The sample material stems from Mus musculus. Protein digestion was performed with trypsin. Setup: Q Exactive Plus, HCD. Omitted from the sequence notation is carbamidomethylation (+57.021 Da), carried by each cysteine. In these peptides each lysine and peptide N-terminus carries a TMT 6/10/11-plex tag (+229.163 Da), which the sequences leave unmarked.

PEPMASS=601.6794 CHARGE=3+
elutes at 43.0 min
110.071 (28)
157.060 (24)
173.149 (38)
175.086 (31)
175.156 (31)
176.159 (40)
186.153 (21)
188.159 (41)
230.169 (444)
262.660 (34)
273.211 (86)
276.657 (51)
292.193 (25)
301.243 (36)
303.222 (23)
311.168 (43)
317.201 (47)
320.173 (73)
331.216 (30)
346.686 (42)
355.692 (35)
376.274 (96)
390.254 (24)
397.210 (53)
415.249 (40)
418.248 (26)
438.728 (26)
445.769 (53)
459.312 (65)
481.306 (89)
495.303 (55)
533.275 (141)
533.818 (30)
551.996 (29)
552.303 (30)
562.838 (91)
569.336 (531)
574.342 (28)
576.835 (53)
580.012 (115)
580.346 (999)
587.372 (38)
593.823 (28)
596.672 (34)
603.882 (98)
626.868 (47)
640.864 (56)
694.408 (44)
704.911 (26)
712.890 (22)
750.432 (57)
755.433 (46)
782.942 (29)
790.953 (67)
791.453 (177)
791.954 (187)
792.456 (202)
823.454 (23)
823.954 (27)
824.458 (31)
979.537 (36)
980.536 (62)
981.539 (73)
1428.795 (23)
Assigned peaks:
mz,ion
376.274,y1 +K
331.216,b1 +T
418.248,b2 +S
533.275,b3 +D
445.769,b4^2 +K
495.303,b5^2 +V
576.835,b6^2 +Y
640.864,b7^2 +Q
459.312,y2-CH4SO
587.372,y3-CH4SO
750.432,y4-CH4SO
303.222,a1
390.254,a2
580.346,prec-CH4SO^3
230.169,intact tag
Top hit: TSDKVYQM[Oxidation]K
Chance of being right: 90%
Modifications: oxidation on M8 | Formula: C71[13C]12H138N15[15N]3O23S | Bond coverage: 8 of 8 | Species: Mus musculus